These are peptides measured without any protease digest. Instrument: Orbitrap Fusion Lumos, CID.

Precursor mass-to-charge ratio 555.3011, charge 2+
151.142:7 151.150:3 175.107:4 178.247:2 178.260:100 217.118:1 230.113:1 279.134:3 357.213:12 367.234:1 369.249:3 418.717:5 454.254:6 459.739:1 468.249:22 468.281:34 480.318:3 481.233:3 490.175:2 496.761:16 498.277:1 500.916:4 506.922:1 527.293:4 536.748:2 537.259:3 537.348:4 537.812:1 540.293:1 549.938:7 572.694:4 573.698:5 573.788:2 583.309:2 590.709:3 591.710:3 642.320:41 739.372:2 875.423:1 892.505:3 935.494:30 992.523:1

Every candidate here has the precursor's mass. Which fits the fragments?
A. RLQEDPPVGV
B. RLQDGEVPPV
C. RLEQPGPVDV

Result: A, RLQEDPPVGV. Ion matches (b and y): 11 for A, 3 for B and 4 for C.

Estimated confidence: very strong
Interpreted peaks: 175.107 y2, 418.717 b7^2+, 459.739 b8-NH3^2+, 468.249 b8^2+, 468.281 y5, 496.761 b9^2+, 527.293 b4, 583.309 y6, 642.320 b5, 739.372 b6, 935.494 b8, 992.523 b9